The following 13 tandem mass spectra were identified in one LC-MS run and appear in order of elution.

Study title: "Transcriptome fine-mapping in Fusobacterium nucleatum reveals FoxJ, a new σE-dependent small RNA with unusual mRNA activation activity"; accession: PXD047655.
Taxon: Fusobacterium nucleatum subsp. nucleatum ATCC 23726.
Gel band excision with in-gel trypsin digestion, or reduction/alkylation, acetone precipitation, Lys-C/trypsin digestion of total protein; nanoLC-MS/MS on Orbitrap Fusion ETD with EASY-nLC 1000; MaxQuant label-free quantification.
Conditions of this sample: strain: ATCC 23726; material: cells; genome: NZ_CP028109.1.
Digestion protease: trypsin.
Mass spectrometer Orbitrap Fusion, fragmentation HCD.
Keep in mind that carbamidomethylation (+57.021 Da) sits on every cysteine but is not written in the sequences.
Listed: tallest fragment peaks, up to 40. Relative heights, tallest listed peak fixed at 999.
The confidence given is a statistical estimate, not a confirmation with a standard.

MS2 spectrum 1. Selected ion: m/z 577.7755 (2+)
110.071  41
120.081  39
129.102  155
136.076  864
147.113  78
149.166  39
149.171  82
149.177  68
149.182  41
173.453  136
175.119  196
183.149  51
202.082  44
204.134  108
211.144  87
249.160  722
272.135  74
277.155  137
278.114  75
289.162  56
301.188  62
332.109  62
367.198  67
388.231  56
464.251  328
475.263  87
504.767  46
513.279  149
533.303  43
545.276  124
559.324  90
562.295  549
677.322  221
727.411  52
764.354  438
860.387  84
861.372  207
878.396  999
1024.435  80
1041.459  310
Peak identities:
Y immonium	136.076
y1	175.119
internal NS	202.082
a2	249.160
y2-NH3	272.135
b2	277.155
internal YN	278.114
y2	289.162
y3	388.231
y4	475.263
y5	562.295
y6	677.322
y7	764.354
y8-H2O	860.387
y8-NH3	861.372
y8	878.396
y9-NH3	1024.435
y9	1041.459
Best candidate: IYNSDSSVNR, probability 99%
Precursor mass error: +0.1 ppm; Precursor neutral mass: 1153.536 Da

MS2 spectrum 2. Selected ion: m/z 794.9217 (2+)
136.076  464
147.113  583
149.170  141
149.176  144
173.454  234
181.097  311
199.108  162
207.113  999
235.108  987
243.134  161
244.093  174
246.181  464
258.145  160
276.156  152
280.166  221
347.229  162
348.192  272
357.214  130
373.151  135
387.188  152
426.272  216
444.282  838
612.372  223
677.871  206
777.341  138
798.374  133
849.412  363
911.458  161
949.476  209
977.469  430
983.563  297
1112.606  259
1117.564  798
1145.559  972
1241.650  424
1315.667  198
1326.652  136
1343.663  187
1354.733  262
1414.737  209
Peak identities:
Y immonium	136.076
y1	147.113
internal PT-H2O	181.097
internal PT	199.108
a2	207.113
b2	235.108
internal LE	243.134
y2	246.181
y3	347.229
b3	348.192
y4-H2O	426.272
y4	444.282
y6	612.372
y12++	677.871
b7	849.412
a8	949.476
b8	977.469
y9	983.563
y10	1112.606
a10	1117.564
b10	1145.559
y11	1241.650
a12	1315.667
b12	1343.663
y12	1354.733
Best candidate: AYLEESRQPAPTVK, probability 99%
Precursor mass error: +2.0 ppm; Precursor neutral mass: 1587.829 Da

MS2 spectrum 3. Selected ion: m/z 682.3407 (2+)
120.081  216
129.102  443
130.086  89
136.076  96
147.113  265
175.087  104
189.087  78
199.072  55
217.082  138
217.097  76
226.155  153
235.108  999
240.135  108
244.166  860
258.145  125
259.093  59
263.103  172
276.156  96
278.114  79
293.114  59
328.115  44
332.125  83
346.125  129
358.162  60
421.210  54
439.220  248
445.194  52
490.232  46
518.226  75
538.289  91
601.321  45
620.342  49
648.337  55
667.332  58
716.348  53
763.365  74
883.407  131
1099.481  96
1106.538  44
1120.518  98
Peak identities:
y1-H2O	129.102
y1-NH3	130.086
Y immonium	136.076
y1	147.113
y2-H2O	226.155
b2-H2O	240.135
y2	244.166
b2	258.145
internal DLE	358.162
b3	421.210
b4-NH3	518.226
y5	601.321
a5	620.342
b5	648.337
y6	716.348
b6	763.365
y9	1106.538
b9	1120.518
Best candidate: KEYNIDLEDPK, probability 99%
Precursor mass error: +0.1 ppm; Precursor neutral mass: 1362.667 Da
Likely co-fragmented peptide: DFSESEEVYEK, charge 2, m/z 681.29; its peaks: b2 263.103, y2 276.156, y3 439.220, y4 538.289, y5 667.332, y7 883.407, y9 1099.481

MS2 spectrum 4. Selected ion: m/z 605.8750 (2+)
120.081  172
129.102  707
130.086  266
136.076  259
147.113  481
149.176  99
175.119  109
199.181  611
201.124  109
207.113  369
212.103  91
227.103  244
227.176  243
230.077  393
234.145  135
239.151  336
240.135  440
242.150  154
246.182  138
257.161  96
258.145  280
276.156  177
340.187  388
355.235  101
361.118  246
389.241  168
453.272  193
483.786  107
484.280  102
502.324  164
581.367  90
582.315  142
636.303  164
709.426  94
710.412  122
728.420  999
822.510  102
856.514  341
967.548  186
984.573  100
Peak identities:
y1-H2O	129.102
y1-NH3	130.086
y1	147.113
a2	199.181
internal PE	227.103
b2	227.176
internal LQ	242.150
internal QK	257.161
y2-H2O	258.145
y2	276.156
internal PEI	340.187
b3	355.235
y3	389.241
internal PEIL	453.272
y8-H2O++	483.786
y8-NH3++	484.280
y4	502.324
internal PEILE	582.315
b6	709.426
y6-H2O	710.412
y6	728.420
b7	822.510
y7	856.514
y8-NH3	967.548
y8	984.573
Best candidate: LLQKPEILEK, probability 99%
Precursor mass error: +1.8 ppm; Precursor neutral mass: 1209.735 Da

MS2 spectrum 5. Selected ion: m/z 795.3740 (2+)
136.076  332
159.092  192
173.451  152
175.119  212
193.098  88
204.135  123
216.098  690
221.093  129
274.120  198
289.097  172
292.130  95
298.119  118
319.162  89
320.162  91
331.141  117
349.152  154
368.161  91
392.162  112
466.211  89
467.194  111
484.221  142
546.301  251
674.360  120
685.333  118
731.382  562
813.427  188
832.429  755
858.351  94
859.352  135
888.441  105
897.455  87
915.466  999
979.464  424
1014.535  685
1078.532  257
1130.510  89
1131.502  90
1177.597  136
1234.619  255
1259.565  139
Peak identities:
Y immonium	136.076
y1	175.119
internal GY-CO	193.098
internal NT	216.098
internal GY	221.093
b3-H2O	274.120
b3	292.130
internal GYV	320.162
b4-H2O	331.141
b4	349.152
internal FGY	368.161
internal GYVM(ox)	467.194
y5	546.301
y6	674.360
y7	731.382
y8	832.429
y9-CH4SO	915.466
y9	979.464
y10-CH4SO	1014.535
y10	1078.532
y11-CH4SO	1177.597
y12-CH4SO	1234.619
Best candidate: GSFGYVM(ox)TGQGNTVR, probability 99%
Precursor mass error: +1.9 ppm; Precursor neutral mass: 1588.733 Da

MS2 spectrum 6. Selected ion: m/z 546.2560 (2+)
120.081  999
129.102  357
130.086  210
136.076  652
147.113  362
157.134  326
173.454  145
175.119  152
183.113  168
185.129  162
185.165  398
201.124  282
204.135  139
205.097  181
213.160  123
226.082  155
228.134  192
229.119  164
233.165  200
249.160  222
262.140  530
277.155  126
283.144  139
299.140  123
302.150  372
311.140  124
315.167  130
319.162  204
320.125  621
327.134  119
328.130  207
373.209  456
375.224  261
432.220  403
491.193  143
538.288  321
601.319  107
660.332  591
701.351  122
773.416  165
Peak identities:
F immonium	120.081
y1-H2O	129.102
y1-NH3	130.086
Y immonium	136.076
y1	147.113
b2-H2O	226.082
y2	262.140
y3	375.224
y4	538.288
y5	701.351
Best candidate: ENFYYIDK, probability 99%
Precursor mass error: +0.3 ppm; Precursor neutral mass: 1090.497 Da

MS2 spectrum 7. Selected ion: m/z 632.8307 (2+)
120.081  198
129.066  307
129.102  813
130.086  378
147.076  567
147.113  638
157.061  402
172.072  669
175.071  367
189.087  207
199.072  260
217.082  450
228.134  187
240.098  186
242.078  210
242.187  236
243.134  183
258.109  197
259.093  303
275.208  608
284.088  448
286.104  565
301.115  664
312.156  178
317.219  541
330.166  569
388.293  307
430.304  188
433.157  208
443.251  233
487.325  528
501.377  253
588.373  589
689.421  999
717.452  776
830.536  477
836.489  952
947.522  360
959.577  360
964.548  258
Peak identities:
F immonium	120.081
y1-H2O	129.102
y1-NH3	130.086
y1	147.113
b2	172.072
internal GLG	228.134
internal EQ-H2O	240.098
y2-H2O	242.187
internal EQ	258.109
b3-NH3	284.088
b3	301.115
y3	317.219
y4	430.304
y5	487.325
y6	588.373
y7	689.421
y8	836.489
y9-NH3	947.522
y9	964.548
Best candidate: NGEQFTTGLGIK, probability 99%
Precursor mass error: +0.7 ppm; Precursor neutral mass: 1263.647 Da
Likely co-fragmented peptide: SSEELSELLKK, charge 2, m/z 631.85; its peaks: b2 175.071, y2 275.208, y3 388.293, b4 433.157, y4 501.377, y6 717.452, y7 830.536, y8 959.577

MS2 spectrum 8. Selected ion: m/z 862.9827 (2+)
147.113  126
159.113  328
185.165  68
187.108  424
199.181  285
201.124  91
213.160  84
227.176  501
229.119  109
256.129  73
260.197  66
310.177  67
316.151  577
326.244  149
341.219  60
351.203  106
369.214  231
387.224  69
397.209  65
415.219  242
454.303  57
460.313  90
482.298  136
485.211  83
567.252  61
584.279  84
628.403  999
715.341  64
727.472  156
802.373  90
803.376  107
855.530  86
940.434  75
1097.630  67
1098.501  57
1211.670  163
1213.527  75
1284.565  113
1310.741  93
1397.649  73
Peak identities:
y1	147.113
a2	159.113
b2	187.108
internal LI-CO	199.181
internal SL	201.124
internal LI	227.176
internal VE	229.119
internal PAS	256.129
y2	260.197
b3	316.151
internal PASL	369.214
a4	387.224
b4-H2O	397.209
b4	415.219
y4	460.313
internal PASLI	482.298
internal NNQQ	485.211
y6	628.403
y7	727.472
y8	855.530
y10	1097.630
y11	1211.670
y12	1310.741
Best candidate: SVEVVNNQQVPASLIK, probability 99%
Precursor mass error: +2.3 ppm; Precursor neutral mass: 1723.951 Da

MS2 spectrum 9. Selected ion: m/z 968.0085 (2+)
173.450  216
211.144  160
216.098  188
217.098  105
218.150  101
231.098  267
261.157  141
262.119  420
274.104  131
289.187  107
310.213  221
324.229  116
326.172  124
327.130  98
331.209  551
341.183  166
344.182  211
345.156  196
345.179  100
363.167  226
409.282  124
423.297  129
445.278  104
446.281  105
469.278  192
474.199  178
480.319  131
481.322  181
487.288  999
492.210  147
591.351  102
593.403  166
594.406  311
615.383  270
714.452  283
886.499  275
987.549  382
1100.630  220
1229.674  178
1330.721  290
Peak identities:
internal NT	216.098
y2	218.150
internal TE	231.098
b2	262.119
internal TGD	274.104
y3	289.187
internal TEL-H2O	326.172
internal PTAA	341.183
internal TEL	344.182
b3-H2O	345.156
b3	363.167
y5-H2O	469.278
b4-H2O	474.199
y5	487.288
b4	492.210
y6	615.383
y7	714.452
y9	886.499
y10	987.549
y11	1100.630
y12	1229.674
y13	1330.721
Best candidate: FNTELTELTGDVKPTAAK, probability 99%
Precursor mass error: +1.4 ppm; Precursor neutral mass: 1934.002 Da

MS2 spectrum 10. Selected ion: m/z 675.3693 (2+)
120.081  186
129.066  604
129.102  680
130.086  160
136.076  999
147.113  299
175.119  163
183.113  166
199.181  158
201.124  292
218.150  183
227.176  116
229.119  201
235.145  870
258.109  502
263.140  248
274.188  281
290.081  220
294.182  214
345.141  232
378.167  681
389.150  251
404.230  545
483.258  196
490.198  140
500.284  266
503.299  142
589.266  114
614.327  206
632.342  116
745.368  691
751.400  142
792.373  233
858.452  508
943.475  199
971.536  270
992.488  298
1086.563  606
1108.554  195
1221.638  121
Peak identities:
F immonium	120.081
y1-H2O	129.102
y1-NH3	130.086
y1	147.113
y2	294.182
y5-H2O	632.342
y6	751.400
b8	943.475
y9	1108.554
y10	1221.638
Best candidate: KLEDITQDIFK, probability 90%
Precursor mass error: +0.2 ppm; Precursor neutral mass: 1348.724 Da
Likely co-fragmented peptide: YVDLIMNPEVR, charge 2, m/z 674.85; its peaks: y1 175.119, b2 263.140, y2 274.188, b3 378.167, y4 500.284, y5 614.327, y6 745.368, y7 858.452, y8 971.536, y9 1086.563

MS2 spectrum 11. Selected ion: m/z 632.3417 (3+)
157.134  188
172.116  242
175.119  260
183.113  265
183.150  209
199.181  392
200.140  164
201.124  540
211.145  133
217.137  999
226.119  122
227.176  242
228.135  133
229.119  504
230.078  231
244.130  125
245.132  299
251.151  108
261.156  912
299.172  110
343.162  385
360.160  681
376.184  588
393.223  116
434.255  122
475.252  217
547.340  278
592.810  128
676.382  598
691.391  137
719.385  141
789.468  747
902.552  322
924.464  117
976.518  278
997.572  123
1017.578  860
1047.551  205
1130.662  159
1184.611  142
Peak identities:
a2	201.124
b2	229.119
y2-NH3	244.130
y2	261.156
internal NLA	299.172
b3	343.162
y3	376.184
internal AALH	393.223
y4	475.252
y11++	592.810
b10	976.518
y10	1047.551
y11	1184.611
Best candidate: LDNLAALHAGLMSLVDNK, probability 90%
Precursor mass error: +2.7 ppm; Precursor neutral mass: 1894.003 Da

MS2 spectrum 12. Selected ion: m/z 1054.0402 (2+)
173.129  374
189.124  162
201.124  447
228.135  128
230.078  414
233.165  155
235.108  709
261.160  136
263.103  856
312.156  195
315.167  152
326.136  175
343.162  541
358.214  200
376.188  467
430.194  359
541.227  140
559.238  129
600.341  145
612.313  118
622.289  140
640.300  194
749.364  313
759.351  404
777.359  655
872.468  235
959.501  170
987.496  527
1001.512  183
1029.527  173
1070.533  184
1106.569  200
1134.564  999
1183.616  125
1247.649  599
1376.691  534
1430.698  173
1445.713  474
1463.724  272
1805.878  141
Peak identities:
internal SL-CO	173.129
y2	189.124
internal SL	201.124
internal LN	228.135
internal ND	230.078
internal FI-CO	233.165
a2	235.108
internal FI	261.160
b2	263.103
internal SLN	315.167
internal LND	343.162
internal PIF	358.214
b3	376.188
internal SLND	430.194
internal PIFIE	600.341
b5-H2O	622.289
b5	640.300
a6	749.364
b6-H2O	759.351
b6	777.359
a8	959.501
b8	987.496
a9	1106.569
b9	1134.564
b10	1247.649
b11	1376.691
b12-H2O	1445.713
b12	1463.724
b15	1805.878
Best candidate: DFIYTHPIFIESLNDILG, probability 99%
Precursor mass error: -0.7 ppm; Precursor neutral mass: 2106.066 Da

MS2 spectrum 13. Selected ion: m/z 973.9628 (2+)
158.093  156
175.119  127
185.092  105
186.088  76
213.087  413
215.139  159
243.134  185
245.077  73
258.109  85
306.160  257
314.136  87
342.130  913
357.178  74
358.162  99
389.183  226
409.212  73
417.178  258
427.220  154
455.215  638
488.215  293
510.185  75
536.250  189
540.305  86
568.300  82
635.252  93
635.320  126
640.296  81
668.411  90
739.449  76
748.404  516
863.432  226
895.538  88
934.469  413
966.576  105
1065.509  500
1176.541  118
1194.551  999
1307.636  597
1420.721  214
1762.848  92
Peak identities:
a2	158.093
y1	175.119
internal PD-CO	185.092
b2	186.088
internal PD	213.087
internal EL-CO	215.139
internal EL	243.134
internal DE	245.077
y2	306.160
internal PDE	342.130
internal DEL	358.162
internal PDEL	455.215
b5-NH3	510.185
y4	536.250
internal PDELI	568.300
y5	635.320
b6	640.296
y6	748.404
y7	863.432
y8	934.469
y9	1065.509
y10-H2O	1176.541
y10	1194.551
y11	1307.636
y12	1420.721
Best candidate: NAPDELIEMADLVTEMR, probability 99%
Precursor mass error: -0.8 ppm; Precursor neutral mass: 1945.911 Da